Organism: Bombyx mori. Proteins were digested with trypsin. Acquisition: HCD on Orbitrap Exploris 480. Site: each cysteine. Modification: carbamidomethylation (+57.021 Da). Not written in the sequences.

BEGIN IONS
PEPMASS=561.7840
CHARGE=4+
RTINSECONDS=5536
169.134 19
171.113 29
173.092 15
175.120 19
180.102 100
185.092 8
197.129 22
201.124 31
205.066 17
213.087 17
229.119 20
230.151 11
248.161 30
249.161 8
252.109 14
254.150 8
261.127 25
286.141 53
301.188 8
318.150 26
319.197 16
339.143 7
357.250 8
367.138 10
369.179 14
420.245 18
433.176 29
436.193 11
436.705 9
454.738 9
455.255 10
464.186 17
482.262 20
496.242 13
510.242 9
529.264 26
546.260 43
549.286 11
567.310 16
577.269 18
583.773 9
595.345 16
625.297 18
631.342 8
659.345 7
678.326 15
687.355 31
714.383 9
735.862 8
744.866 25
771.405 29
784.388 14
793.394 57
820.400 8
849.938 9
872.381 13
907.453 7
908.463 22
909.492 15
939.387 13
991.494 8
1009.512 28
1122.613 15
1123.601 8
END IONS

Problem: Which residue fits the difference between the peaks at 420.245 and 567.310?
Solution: The gap equals 147.065 and corresponds to phenylalanine (F), which has a residue mass of 147.068.

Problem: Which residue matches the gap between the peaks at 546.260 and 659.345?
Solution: The gap amounts to 113.085; the matching residue is leucine or isoleucine (L/I) at residue mass 113.084.

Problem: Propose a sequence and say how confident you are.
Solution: IM(ox)GLDLPDGGHLTHGFFTATK (0.99)

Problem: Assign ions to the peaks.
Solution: 793.394 -> y15^2, 286.141 -> internal GLD, 546.260 -> b5, 687.355 -> y13^2, 201.124 -> internal LD-CO, 248.161 -> y2, 433.176 -> internal M(ox)GLD, 771.405 -> y7, 171.113 -> internal GL, 1009.512 -> y9, 318.150 -> b3, 529.264 -> y15^3, 261.127 -> b2, 744.866 -> y14^2, 197.129 -> b2-CH4SO, 908.463 -> y8, 482.262 -> b5-CH4SO, 229.119 -> internal LD, 420.245 -> y4, 213.087 -> internal PD, 205.066 -> internal M(ox)G, 464.186 -> internal PDGGH, 319.197 -> y3, 595.345 -> b6-CH4SO, 567.310 -> y5, 173.092 -> internal TA, 784.388 -> y15-H2O^2, 252.109 -> internal GGH, 230.151 -> y2-H2O, 367.138 -> internal DGGH, 849.938 -> y16^2, 454.738 -> y8^2, 714.383 -> y6, 185.092 -> internal PD-CO, 301.188 -> y3-H2O, 735.862 -> y14-H2O^2, 991.494 -> y9-H2O, 254.150 -> b3-CH4SO, 659.345 -> b6, 907.453 -> y17^2